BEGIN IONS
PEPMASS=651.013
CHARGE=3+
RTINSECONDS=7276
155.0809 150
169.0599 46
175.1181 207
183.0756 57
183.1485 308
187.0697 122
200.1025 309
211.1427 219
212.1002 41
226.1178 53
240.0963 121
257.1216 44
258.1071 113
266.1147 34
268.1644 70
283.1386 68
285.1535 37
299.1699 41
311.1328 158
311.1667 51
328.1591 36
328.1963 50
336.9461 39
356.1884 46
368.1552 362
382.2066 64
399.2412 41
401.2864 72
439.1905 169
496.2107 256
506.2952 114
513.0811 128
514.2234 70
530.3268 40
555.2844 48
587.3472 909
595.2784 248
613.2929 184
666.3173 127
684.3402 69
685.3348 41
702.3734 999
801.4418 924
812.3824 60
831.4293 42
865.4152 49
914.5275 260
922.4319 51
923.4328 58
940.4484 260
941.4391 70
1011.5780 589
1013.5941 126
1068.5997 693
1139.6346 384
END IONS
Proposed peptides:
1. EGAAGAGVAQAGPLVDGELLR	99%
Formula: C83H139N25O29
Calculated mass: 1950.0171 Da
Matched intensity: 90%
Cleavages seen: 14 of 20
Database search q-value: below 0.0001
Fragment ions: {"702.37": "y6+", "801.44": "y7+", "587.35": "y5+", "1068.60": "y10+", "1011.58": "y9+", "1139.63": "y11+", "368.16": "b5-H2O+", "200.10": "int. AQ", "183.15": "int. PL-CO", "914.53": "y8+", "940.45": "b12+", "496.21": "b7-H2O+", "595.28": "b8-H2O+", "211.14": "int. PL", "175.12": "y1+", "613.29": "b8+", "439.19": "b6-H2O+", "311.13": "b4-H2O+", "155.08": "int. GP", "666.32": "b9-H2O+", "187.07": "b2+", "240.10": "b3-H2O+", "506.30": "y9++", "258.11": "b3+", "401.29": "y3+", "268.16": "int. GPL", "514.22": "b7+", "812.38": "b10+", "923.43": "b12-H2O+ M+1", "226.12": "int. AGP", "922.43": "b12-H2O+", "865.42": "b11-H2O+", "169.06": "b2-H2O+", "356.19": "int. GVAQ", "257.12": "int. QAG", "299.17": "int. VAQ", "530.33": "y4+", "285.15": "int. GAGV", "328.16": "int. AQAG"}

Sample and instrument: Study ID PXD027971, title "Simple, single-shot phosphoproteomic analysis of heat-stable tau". Species listed for the study: Macaca mulatta and Rattus norvegicus. The sample: material: dorsolateral prefrontal cortex; time: 7 years of age; age group: young; extract: heat-stable fraction, total lysate (unenriched). The digestion used trypsin. Instrument | Q Exactive.